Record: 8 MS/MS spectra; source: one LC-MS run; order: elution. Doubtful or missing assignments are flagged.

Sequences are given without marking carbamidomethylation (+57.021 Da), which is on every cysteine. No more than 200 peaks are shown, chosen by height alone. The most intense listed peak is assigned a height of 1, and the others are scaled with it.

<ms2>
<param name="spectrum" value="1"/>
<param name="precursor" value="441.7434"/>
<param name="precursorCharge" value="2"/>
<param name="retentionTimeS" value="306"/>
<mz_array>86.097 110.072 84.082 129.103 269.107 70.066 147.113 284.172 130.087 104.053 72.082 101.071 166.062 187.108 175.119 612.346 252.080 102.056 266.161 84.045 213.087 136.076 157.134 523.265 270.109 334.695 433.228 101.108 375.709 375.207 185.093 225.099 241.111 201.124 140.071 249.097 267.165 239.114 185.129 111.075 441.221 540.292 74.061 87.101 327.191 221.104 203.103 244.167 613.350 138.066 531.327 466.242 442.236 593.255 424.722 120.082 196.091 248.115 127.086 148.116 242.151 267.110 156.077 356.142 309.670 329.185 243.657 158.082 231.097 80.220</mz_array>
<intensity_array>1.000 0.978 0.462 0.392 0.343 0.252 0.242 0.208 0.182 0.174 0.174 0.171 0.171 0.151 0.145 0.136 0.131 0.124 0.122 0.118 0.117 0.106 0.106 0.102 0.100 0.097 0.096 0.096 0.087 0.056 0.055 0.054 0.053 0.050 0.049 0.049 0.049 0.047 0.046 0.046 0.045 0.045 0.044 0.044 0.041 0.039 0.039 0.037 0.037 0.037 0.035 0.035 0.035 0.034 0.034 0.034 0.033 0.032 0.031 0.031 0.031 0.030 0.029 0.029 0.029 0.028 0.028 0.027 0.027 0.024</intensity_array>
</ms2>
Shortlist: no peptide assigned

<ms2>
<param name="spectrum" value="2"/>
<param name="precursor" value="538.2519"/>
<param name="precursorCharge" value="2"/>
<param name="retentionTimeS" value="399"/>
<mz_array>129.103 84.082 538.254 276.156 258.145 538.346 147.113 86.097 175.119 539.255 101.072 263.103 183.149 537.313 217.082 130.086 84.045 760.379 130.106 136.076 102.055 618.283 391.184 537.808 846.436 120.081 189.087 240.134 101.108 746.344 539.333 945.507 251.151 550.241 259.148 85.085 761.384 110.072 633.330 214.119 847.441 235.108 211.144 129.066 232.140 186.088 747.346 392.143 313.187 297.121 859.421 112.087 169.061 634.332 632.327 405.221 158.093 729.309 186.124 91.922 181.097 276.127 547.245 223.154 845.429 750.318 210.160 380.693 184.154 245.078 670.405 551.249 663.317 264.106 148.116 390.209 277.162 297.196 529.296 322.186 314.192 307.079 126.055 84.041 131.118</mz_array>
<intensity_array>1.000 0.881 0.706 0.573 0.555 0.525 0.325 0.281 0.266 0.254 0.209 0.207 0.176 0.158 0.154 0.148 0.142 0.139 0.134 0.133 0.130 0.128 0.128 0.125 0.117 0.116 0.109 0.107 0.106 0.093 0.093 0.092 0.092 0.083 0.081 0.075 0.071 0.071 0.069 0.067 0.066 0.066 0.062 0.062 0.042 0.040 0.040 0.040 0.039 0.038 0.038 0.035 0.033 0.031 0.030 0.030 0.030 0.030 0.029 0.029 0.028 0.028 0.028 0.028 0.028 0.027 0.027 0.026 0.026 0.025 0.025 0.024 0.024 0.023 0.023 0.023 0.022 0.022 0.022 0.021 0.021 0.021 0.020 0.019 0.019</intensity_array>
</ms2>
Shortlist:
* SEIQAEQDR (70%)
Peak labels:
* 84.045 = E-H2O immonium
* 86.097 = L/I immonium
* 101.072 = Q immonium
* 102.055 = E immonium
* 112.087 = R-NH3 immonium
* 158.093 = y1-NH3
* 175.119 = y1
* 189.087 = a2
* 217.082 = b2
* 538.254 = parent²⁺
* 547.245 = y4
* 618.283 = y5
* 729.309 = y6-NH3
* 746.344 = y6
* 747.346 = y6 M+1
* 859.421 = y7

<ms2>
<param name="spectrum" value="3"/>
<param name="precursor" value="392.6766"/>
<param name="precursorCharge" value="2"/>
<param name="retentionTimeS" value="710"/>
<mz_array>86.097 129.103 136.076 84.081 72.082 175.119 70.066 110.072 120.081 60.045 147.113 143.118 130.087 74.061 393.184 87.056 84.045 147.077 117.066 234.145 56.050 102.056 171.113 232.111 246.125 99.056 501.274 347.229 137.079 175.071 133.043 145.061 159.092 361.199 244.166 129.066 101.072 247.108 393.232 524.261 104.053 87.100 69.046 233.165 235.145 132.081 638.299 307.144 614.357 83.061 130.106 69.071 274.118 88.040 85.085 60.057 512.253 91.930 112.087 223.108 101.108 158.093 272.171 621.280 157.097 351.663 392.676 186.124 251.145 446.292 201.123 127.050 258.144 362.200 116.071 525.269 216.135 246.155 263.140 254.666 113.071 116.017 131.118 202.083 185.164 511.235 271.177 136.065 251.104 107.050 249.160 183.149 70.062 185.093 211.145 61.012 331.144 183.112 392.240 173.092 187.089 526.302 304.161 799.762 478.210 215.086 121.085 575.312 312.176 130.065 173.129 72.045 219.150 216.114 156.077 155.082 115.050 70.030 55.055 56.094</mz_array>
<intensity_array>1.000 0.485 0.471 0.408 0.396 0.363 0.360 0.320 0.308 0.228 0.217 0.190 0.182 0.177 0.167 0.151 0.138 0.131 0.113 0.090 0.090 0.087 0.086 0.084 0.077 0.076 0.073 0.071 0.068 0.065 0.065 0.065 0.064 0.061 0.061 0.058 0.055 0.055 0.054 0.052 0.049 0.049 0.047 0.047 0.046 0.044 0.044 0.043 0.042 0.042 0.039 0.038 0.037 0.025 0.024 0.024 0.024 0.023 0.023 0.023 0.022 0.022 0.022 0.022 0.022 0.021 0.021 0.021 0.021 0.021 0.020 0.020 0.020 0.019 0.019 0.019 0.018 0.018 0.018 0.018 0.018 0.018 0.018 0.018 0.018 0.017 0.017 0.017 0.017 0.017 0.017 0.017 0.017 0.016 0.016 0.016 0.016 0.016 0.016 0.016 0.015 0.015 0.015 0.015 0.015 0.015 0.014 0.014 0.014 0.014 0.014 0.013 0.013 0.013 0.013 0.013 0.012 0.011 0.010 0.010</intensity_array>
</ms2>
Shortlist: not identified

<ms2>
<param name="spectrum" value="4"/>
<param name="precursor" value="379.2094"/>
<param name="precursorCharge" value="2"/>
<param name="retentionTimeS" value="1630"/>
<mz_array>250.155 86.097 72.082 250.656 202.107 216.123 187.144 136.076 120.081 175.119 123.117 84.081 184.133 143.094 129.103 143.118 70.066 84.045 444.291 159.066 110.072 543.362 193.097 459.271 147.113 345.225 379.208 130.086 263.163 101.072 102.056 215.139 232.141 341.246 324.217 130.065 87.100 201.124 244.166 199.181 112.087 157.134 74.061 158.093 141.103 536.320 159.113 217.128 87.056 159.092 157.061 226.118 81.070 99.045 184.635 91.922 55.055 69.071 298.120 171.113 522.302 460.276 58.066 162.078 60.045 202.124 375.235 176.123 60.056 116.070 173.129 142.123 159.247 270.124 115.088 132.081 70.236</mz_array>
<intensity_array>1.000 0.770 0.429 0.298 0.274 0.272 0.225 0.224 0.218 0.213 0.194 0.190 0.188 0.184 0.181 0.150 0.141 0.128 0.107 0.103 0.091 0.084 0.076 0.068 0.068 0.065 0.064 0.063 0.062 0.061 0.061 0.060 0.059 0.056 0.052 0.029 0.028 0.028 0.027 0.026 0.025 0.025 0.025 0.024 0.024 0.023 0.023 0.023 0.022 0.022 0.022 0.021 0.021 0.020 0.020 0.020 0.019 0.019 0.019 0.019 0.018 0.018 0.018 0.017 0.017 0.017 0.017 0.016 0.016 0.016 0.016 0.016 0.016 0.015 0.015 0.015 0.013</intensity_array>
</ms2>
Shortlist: none found

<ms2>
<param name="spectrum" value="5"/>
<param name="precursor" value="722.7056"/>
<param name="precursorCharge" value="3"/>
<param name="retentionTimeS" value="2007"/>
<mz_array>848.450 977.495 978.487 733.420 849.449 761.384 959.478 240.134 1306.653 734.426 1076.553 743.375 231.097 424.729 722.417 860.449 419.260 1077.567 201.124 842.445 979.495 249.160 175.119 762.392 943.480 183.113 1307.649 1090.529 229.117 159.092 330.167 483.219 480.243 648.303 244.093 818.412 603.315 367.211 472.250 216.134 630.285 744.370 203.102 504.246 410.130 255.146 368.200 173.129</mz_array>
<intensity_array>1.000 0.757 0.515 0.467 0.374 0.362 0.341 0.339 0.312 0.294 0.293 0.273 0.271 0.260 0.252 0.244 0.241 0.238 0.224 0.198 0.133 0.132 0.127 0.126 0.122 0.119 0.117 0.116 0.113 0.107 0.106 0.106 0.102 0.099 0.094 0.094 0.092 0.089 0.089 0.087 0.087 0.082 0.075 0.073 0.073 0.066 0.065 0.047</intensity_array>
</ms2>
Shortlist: none found

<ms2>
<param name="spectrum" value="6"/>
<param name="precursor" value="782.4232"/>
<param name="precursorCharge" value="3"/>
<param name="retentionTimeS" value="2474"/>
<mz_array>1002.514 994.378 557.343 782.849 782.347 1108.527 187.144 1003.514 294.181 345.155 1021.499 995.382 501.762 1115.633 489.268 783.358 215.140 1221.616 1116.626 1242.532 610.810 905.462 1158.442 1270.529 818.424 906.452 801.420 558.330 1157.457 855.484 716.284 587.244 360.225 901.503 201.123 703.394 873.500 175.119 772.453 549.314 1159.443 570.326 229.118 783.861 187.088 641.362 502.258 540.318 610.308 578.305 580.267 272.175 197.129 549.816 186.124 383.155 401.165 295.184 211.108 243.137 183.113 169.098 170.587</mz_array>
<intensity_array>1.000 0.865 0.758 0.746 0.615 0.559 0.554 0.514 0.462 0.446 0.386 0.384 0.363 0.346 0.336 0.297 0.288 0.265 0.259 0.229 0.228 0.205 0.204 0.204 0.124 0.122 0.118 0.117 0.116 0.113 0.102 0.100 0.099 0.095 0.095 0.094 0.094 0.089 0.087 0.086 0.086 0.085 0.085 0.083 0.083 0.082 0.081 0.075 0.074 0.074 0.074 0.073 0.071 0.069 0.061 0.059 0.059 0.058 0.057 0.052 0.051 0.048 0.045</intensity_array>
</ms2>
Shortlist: unknown

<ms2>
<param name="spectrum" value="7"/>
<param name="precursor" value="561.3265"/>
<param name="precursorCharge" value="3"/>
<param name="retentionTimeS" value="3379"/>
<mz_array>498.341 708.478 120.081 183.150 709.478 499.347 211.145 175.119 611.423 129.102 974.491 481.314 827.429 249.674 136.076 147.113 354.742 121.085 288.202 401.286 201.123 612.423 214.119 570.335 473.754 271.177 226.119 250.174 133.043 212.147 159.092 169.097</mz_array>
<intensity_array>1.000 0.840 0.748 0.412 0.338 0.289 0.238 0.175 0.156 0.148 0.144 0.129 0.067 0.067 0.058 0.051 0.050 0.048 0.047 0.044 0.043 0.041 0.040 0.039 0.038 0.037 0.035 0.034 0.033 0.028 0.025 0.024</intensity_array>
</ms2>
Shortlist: no confident match

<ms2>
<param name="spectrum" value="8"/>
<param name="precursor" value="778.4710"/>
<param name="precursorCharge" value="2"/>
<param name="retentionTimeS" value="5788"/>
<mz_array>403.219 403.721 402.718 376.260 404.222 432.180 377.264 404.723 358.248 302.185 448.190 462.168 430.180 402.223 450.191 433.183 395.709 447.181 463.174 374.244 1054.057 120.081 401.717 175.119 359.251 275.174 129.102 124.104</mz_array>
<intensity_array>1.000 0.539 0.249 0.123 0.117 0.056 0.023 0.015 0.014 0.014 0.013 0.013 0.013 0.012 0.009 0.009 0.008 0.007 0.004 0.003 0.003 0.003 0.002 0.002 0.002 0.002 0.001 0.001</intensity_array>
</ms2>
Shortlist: unknown

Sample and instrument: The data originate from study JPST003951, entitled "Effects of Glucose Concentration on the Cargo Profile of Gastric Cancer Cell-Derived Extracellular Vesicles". Biological source: Mus musculus. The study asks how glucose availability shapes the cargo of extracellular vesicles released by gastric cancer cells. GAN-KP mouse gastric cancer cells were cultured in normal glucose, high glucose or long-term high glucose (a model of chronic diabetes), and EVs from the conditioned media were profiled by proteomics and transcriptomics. Proteins were digested with trypsin. Spectra from Q Exactive.